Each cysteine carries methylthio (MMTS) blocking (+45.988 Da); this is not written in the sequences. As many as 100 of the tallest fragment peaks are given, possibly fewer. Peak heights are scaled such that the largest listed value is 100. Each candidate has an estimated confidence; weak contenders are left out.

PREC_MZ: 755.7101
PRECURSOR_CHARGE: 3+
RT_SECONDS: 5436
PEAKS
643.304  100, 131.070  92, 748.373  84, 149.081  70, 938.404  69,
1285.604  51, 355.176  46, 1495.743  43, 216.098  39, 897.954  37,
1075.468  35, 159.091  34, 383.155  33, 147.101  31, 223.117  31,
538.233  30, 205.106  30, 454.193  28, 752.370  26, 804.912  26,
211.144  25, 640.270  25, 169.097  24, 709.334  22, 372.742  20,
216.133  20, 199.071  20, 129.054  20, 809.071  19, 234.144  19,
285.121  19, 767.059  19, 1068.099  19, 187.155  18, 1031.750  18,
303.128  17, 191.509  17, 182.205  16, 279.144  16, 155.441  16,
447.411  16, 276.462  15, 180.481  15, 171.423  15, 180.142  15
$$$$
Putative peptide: QSSPAWLPLPLHGGN[Deamidated]SESTASK
Assignment confidence: very likely
Lower-ranked matches: none close
Modified residues: deamidation on N15
Chemical formula: C99H153N27O34
Calculated monoisotopic mass: 2264.1073 Da
Share of listed intensity explained: 62%
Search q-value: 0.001
Measured neutral mass: 2264.108 Da
Order taken from the database: Q1-S2, P4-A5, P8-L9, P10-L11, G13-N15, S16-A20, S21-K22
Peak identities: 643.304 [y13^2], 748.373 [y15^2], 938.404 [y10], 1285.604 [y13], 355.176 [y7^2], 1495.743 [y15], 216.098 [b2], 897.954 [y17^2], 1075.468 [y11], 159.091 [imm W], 383.155 [b4-17], 538.233 [y11^2], 454.193 [b5-17], 752.370 [b7-18], 804.912 [y16^2], 211.144 [int(LP)], 640.270 [b6-17], 169.097 [int(PA)], 709.334 [y7], 216.133 [y2-18], 199.071 [b2-17], 234.144 [y2], 285.121 [b3-18], 303.128 [b3]

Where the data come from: The sample was sourced from Marchantia polymorpha. The protease here was trypsin. The measurements used Orbitrap Exploris 480 as the mass spectrometer and HCD for fragmentation.